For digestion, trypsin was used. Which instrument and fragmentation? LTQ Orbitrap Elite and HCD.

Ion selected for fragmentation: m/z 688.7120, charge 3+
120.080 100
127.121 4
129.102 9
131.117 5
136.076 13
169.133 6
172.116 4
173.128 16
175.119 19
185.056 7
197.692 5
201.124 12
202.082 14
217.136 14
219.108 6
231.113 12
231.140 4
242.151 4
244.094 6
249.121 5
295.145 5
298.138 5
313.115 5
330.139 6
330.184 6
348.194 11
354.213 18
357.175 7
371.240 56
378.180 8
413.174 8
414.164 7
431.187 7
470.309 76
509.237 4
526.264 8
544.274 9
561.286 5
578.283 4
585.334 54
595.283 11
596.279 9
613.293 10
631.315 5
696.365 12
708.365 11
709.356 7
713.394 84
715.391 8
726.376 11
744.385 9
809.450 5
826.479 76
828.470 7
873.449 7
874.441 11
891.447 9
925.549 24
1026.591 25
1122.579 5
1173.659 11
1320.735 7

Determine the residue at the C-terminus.
Arginine, symbol R.

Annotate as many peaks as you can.
175.119 y1, 371.240 y3, 470.309 y4, 585.334 y5, 713.394 y6, 826.479 y7, 925.549 y8, 1026.591 y9, 1173.659 y10, 1320.735 y11, 202.082 b2, 330.139 b3, 431.187 b4, 544.274 b5, 631.315 b6, 744.385 b7, 891.447 b8, 354.213 y3-NH3, 696.365 y6-NH3, 348.194 y6-H2O^2, 809.450 y7-NH3, 185.056 b2-NH3, 313.115 b3-NH3, 413.174 b4-H2O, 414.164 b4-NH3, 526.264 b5-H2O, 613.293 b6-H2O, 726.376 b7-H2O, 873.449 b8-H2O, 874.441 b8-NH3, 173.128 LS-CO internal, 201.124 LS internal, 242.151 LQ internal, 244.094 QD internal, 295.145 FF internal, 357.175 LQD internal, 120.080 imm. F

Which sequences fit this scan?
1) SNQTLSLFFTVLQDVPVR (confidence 0.99)

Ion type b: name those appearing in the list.
b2, b3, b4, b5, b6, b7 and b8.